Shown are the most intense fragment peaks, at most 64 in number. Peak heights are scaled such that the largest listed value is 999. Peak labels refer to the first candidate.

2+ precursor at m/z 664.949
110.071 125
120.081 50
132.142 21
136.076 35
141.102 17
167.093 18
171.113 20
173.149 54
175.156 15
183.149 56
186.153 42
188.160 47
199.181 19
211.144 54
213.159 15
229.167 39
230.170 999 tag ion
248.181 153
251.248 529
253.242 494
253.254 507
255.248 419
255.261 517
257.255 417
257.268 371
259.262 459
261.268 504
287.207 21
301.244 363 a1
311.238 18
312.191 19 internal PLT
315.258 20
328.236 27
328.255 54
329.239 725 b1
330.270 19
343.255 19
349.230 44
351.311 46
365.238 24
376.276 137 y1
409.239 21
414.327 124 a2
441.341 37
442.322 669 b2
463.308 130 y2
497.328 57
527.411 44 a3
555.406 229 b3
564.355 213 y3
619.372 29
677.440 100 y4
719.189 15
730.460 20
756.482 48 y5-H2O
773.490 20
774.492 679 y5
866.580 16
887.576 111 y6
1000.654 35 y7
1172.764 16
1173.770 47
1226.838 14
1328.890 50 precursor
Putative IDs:
* (tmt)-VIIPLTSK(tmt) (confidence 99%)
Molecular formula: C57[13C]8H115N11[15N]2O15 | Calculated monoisotopic mass: 1327.8845 Da | Matched intensity: 46% | Source protein: Cation-transporting ATPase 13A1 (MGAL_10B054608, A0A8B6DXY6) | Protein positions: 113-120 | Protein's organism: Mytilus galloprovincialis | Neutral mass: 1327.883 Da

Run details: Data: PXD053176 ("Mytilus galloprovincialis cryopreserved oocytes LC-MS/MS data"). Taxonomy: Mytilus galloprovincialis. Conditions of this sample: material: oocytes; multiplexed conditions: seawater control, DMSO 1.5 M, ethylene glycol 1.5 M, each cryoprotectant with flash freezing or monitored slow freezing; fraction: 8. Proteins were digested with trypsin. The instrument was LTQ Orbitrap Elite.